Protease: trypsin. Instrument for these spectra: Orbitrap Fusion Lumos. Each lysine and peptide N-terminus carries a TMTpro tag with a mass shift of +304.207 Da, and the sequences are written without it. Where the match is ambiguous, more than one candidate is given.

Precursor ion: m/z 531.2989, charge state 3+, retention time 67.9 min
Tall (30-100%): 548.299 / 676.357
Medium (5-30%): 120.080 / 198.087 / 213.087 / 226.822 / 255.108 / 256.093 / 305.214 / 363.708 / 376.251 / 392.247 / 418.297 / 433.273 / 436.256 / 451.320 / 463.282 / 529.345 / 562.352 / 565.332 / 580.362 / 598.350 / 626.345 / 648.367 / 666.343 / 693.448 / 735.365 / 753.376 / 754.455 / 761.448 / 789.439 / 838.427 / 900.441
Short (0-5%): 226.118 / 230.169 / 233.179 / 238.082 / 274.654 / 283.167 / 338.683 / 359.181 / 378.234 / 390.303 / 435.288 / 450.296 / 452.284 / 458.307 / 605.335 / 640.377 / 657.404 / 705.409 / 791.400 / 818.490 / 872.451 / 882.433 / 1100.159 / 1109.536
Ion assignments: y4 = 458.31, y5 = 529.35, y6 = 657.40, y7 = 754.46, b1 = 392.25, b2 = 463.28, b3 = 626.35, b5 = 838.43, y6-NH3 = 640.38, a2 = 435.29, a3 = 598.35, cleaved tag = 305.21
Putative peptide: SAYPDPQALIGR (confidence 0.90)
Mods: only the fixed ones | Formula: C65[13C]7H115N17[15N]2O21 | Monoisotopic mass: 1590.8690 Da | Intensity explained: 16% | Bond coverage: 7 of 11 | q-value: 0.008 | Measured neutral mass: 1590.875 Da | Order not fixed by the main ion series: P4-D5, L9-R12